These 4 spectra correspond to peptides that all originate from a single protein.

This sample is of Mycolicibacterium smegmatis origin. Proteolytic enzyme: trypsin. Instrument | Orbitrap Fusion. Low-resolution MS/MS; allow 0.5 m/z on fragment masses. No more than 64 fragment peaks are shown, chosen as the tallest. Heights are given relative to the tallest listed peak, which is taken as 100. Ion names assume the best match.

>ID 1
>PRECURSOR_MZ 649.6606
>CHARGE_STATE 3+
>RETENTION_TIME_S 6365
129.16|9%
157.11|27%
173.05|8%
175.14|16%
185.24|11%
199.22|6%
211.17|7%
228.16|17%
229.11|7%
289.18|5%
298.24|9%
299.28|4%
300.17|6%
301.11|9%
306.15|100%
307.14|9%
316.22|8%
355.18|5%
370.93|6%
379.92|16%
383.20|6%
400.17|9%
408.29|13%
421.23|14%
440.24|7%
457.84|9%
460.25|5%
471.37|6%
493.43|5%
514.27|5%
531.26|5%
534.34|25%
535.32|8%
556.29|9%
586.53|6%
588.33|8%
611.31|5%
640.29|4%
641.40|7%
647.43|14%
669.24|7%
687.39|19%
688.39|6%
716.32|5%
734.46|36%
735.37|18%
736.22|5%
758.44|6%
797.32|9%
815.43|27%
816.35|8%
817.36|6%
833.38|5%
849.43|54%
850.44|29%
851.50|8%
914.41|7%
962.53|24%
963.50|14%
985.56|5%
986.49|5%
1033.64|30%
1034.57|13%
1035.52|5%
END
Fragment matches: 175.14 y1, 306.15 y2, 421.23 y3, 534.34 y4, 647.43 y5, 734.46 y6, 849.43 y7, 962.53 y8, 1033.64 y9, 228.16 b2, 400.17 b4, 556.29 b6, 687.39 b7, 758.44 b8, 379.92 b8++, 815.43 b9, 408.29 b9++, 914.41 b10, 457.84 b10++, 985.56 b11, 493.43 b11++, 157.11 y1-H2O, 289.18 y2-NH3, 383.20 b4-NH3, 535.32 y4 iso1, 688.39 b7 iso1, 735.37 y6 iso1, 816.35 b9 iso1, 850.44 y7 iso1, 963.50 y8 iso1, 1034.57 y9 iso1
Top hit: VQGDVGMAGVAIDSILDMR [99%]

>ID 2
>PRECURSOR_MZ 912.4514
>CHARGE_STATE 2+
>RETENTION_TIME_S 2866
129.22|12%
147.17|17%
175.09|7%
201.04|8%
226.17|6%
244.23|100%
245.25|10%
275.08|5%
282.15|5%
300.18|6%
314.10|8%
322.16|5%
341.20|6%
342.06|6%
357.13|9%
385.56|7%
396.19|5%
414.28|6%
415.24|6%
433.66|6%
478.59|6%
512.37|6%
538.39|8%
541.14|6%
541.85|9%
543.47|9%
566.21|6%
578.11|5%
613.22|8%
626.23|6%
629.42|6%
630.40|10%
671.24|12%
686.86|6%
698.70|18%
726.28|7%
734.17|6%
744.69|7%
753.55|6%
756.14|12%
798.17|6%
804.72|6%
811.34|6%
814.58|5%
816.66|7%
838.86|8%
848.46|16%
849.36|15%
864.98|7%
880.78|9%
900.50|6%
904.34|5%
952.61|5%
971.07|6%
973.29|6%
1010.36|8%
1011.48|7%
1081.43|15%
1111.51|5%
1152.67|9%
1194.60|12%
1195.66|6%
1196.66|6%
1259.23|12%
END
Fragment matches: 147.17 y1, 244.23 y2, 357.13 y3, 414.28 y4, 543.47 y5, 630.40 y6, 814.58 y8, 698.70 y14++, 300.18 b3, 566.21 b5, 811.34 b8, 1010.36 b10, 1081.43 b11, 1194.60 b12, 129.22 y1-H2O, 226.17 y2-H2O, 282.15 b3-H2O, 201.04 a2, 538.39 a5, 1195.66 b12 iso1
Top hit: EVAEHGGMAQAISEGIPK [99%]

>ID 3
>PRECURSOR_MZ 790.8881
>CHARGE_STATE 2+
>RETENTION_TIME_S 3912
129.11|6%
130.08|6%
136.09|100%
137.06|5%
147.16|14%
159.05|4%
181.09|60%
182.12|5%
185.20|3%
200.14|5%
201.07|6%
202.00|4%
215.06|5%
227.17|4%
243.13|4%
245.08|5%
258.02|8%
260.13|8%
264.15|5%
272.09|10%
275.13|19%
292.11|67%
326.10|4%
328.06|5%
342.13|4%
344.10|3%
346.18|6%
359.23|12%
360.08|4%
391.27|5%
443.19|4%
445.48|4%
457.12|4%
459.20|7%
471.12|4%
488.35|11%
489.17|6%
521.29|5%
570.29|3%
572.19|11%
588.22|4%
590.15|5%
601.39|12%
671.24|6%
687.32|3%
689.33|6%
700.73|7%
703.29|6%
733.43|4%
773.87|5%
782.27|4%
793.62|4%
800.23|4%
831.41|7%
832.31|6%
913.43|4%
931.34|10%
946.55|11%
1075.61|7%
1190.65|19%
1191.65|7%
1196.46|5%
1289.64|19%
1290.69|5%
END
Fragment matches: 147.16 y1, 260.13 y2, 359.23 y3, 488.35 y4, 601.39 y5, 831.41 y7, 946.55 y8, 1075.61 y9, 1190.65 y10, 1289.64 y11, 292.11 b2, 391.27 b3, 129.11 y1-H2O, 243.13 y2-NH3, 275.13 b2-NH3, 264.15 a2, 1191.65 y10 iso1, 1290.69 y11 iso1
Top hit: YQVDEDTEIEVLK [99%]

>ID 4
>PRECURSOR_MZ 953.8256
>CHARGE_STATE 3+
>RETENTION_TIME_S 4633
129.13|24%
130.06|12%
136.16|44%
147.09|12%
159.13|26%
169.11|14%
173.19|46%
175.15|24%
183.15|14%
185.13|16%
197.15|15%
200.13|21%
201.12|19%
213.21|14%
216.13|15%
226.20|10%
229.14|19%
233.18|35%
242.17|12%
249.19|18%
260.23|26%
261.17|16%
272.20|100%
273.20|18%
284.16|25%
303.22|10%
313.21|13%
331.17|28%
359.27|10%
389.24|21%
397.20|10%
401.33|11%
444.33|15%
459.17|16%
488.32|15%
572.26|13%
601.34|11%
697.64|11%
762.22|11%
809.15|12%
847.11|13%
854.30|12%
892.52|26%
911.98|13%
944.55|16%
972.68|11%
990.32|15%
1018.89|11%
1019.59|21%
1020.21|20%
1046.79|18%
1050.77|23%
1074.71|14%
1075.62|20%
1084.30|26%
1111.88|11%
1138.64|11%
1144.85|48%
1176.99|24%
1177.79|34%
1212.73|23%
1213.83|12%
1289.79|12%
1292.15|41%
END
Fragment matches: 147.09 y1, 260.23 y2, 359.27 y3, 488.32 y4, 601.34 y5, 1075.62 y9, 1289.79 y11, 911.98 y15++, 990.32 y17++, 1046.79 y18++, 1144.85 y20++, 229.14 b2, 444.33 b5, 572.26 b6, 129.13 y1-H2O, 242.17 y2-H2O, 1019.59 b11-H2O, 1177.79 b22-H2O++, 136.16 Y immonium
Top hit: IDSGAQPVIGVNKYQVDEDTEIEVLK [99%]

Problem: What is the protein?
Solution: Probable methylmalonyl-CoA mutase large subunit (MSMEG_3159, A0QX36).

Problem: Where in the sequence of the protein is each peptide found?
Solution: VQGDVGMAGVAIDSILDMR (149-167), EVAEHGGMAQAISEGIPK (443-460), IDSGAQPVIGVNKYQVDEDTEIEVLK (474-499), YQVDEDTEIEVLK (487-499).

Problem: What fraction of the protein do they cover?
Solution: Covered: 63 of 751 residues = 8%.